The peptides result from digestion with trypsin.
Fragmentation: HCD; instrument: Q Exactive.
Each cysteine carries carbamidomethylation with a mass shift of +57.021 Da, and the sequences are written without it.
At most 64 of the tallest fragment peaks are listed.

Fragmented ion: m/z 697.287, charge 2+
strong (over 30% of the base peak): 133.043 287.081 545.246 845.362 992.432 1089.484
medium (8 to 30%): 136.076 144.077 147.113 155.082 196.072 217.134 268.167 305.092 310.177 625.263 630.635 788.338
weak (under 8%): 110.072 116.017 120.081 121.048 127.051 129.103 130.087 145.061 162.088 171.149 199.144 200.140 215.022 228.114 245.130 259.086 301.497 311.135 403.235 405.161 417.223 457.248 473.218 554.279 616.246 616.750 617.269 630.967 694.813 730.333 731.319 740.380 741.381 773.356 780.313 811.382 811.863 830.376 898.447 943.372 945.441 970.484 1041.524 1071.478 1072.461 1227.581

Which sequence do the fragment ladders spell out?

With m/z 697.287 and charge 2+, the precursor has a neutral mass of 1392.559 Da.

y ladder, starting at 19.018 for water plus a proton, read from the C-terminus:
y1 147.113: +128.095 = K
y2 310.177: +163.064 = Y
y3 457.248: +147.071 = F
y5 731.319: +274.071 = possibly C(+57.02) + N (order not shown)
y6 788.338: +57.019 = G
y7 845.362: +57.024 = G
y8 992.432: +147.070 = F
y9 1089.484: +97.052 = P
Remaining mass between the last y ion and MH+: 304.08 = a gap (residues unknown)

b series, read from the N-terminus, beginning at a proton (1.007):
b2 145.061: +144.054 = possibly G + S (order not shown)
b3 305.092: +160.031 = C(+57.02)

That gives (144.054 Da)CPFGG(274.071 Da)FYK; these steps do not settle the rest.

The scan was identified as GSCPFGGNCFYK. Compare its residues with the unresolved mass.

The gap of 144.054 is GS, calculated 144.053.
The gap of 274.071 is NC(cam), calculated 274.074.
The whole peptide comes to 1392.559 Da, against 1392.559 measured.

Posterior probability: 0.99
Identified fragments: 120.081 (imm(F)), 127.051 (b(2)-H2O), 129.103 (y(1)-H2O), 130.087 (y(1)-NH3), 133.043 (imm(C(cam))), 136.076 (imm(Y)), 145.061 (b(2)), 147.113 (y(1)), 217.134 (int(PF-CO)), 245.130 (int(PF)), 287.081 (b(3)-H2O), 305.092 (b(3)), 310.177 (y(2)), 405.161 (int(CPF)), 457.248 (y(3)), 473.218 (int(PFGGN)), 545.246 (y(9) 2+), 616.750 (y(10)-NH3 2+), 625.263 (y(10) 2+), 731.319 (y(5)), 788.338 (y(6)), 845.362 (y(7)), 992.432 (y(8)), 1072.461 (y(9)-NH3), 1089.484 (y(9))
Apparently also in the isolation window: VVPGLYACGEAASASVHGANR/3 at m/z 696.01, with 199.144 (b(2)), 417.223 (y(4)), 554.279 (y(5)), 740.380 (y(7)), 898.447 (y(9))